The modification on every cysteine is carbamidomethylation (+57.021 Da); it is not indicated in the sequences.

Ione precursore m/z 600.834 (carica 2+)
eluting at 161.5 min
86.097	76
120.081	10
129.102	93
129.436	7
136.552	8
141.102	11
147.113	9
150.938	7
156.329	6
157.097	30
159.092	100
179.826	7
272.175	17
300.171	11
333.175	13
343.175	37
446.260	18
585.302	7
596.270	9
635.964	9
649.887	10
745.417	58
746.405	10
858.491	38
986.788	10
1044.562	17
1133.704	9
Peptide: (carb)-IWIEAVLGEK
Probability correct: 85%
Modified residues: carbamylation on the N-terminus; Calculated monoisotopic mass: 1199.6550 Da; Explained intensity: 71%; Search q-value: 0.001; Protein: Myophilin-like protein (NEMVEDRAFT_v1g203298, A7RWR1); Position in protein: 32-41; Protein's organism: Nematostella vectensis; Neutral mass: 1199.653 Da; Order taken from the database: I3-E4, A5-V6, G8-E9
Annotated peaks: imm. L/I (86.097), a1 (129.102), y1 (147.113), b1 (157.097), imm. W (159.092), y6-NH3++ (300.171), y3 (333.175), b2 (343.175), y4 (446.260), b4 (585.302), y8 (858.491), y9 (1044.562)

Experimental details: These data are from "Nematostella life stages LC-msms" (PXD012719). The material is from Nematostella vectensis. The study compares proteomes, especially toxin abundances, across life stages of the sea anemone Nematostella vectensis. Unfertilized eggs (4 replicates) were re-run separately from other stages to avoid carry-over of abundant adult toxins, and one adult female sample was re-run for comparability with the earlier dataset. For digestion, trypsin was used. Instrument: Q Exactive (fragmentation by HCD).